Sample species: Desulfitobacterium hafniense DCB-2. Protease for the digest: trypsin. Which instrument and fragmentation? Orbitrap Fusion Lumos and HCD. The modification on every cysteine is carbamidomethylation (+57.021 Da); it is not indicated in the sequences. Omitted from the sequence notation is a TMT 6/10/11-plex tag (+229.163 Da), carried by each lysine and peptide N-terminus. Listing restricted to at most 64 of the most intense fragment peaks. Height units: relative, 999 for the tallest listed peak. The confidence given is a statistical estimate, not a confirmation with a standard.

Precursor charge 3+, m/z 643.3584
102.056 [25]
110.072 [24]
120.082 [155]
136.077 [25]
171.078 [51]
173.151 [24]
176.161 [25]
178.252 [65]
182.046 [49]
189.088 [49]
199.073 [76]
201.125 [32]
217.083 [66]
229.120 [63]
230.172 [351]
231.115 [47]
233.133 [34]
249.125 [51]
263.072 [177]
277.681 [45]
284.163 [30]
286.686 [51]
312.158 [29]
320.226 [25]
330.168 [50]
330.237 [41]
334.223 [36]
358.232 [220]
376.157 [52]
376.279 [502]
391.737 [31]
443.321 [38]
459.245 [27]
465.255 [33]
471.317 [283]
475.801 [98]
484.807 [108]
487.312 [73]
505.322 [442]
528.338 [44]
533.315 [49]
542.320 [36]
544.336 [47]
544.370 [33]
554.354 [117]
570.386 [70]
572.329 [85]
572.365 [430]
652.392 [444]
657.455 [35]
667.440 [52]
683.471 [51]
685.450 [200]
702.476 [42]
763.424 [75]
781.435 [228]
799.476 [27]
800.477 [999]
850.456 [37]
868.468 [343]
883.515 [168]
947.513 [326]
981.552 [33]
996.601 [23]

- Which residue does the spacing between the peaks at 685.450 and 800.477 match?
  Delta = 115.027; match: aspartate (D) (residue mass 115.027).

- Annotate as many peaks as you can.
  800.477 b5 | 376.279 y1 | 652.392 y3 | 505.322 y2 | 572.365 b3 | 230.172 cleaved tag | 868.468 y5 | 947.513 b6 | 471.317 b2 | 781.435 y4 | 358.232 b1 | 685.450 b4 | 263.072 int DM[Oxidation] | 883.515 b6-CH4SO | 120.082 imm F | 554.354 b3-H2O | 199.073 int SE-H2O | 763.424 y4-H2O | 487.312 y2-H2O | 217.083 int SE | 229.120 int LD | 667.440 b4-H2O | 376.157 int LDM[Oxidation] | 330.168 int TLD | 189.088 int SE-CO | 330.237 a1 | 443.321 a2 | 850.456 y5-H2O | 657.455 a4 | 981.552 y6 | 544.370 a3 | 201.125 int IS | 312.158 int TLD-H2O | 102.056 imm E | 996.601 b7-CH4SO

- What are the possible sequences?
  - QLTLDM[Oxidation]ISEFEK	very strong